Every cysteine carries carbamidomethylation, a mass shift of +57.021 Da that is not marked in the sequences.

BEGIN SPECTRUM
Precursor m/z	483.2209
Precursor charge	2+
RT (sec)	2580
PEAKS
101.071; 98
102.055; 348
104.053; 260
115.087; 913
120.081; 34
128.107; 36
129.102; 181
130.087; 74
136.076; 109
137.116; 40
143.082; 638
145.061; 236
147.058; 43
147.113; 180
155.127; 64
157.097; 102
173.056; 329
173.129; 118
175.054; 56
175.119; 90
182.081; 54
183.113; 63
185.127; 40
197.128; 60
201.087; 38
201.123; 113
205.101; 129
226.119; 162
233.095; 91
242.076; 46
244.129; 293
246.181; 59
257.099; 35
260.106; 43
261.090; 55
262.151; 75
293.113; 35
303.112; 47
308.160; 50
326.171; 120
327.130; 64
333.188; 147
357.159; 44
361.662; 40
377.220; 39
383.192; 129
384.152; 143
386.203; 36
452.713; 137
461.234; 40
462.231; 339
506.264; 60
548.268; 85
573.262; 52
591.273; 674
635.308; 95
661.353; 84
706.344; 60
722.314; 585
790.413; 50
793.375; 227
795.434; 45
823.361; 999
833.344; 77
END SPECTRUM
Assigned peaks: 175.12 is y1+ +R, 262.15 is y2+ +S, 333.19 is y3+ +A, 462.23 is y4+ +E, 591.27 is y5+ +E, 722.31 is y6+ +M, 361.66 is y6++, 823.36 is y7+ +T, 143.08 is b1+ +[Carbamyl]-V, 244.13 is b2+ +T, 573.26 is y5-H2O+, 226.12 is b2-H2O+, 357.16 is b3-H2O+, 115.09 is a1+, 201.09 is internal EA, 205.10 is internal TM-CO, 233.10 is internal TM, 261.09 is internal ME, 102.06 is immonium E, 104.05 is immonium M
Plausible peptides:
#1 [Carbamyl]-VTMEEASR (prob. 0.99)
Mods: carbamylation on the N-terminus | Elemental formula: C37H64N12O16S | Monoisotopic mass: 964.4284 Da | Mass error: -1.2 ppm | Matched intensity: 61% | Bonds covered: 7 of 7 | Source protein: Choline-phosphate cytidylyltransferase A (PCYT1A, P49585) | Residues: 62-69 | Organism: Homo sapiens | Order taken from the database: none

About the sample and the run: The sample was obtained from Homo sapiens. Sample details: material: cells; strain: 143B.TK- and its rho0 derivative (mixed); method: SILAC labelling, Q Exactive; silac mix: rho0 cells versus parental 143B.TK- cells. Enzyme used for proteolysis: trypsin. Precursor fragmentation: HCD.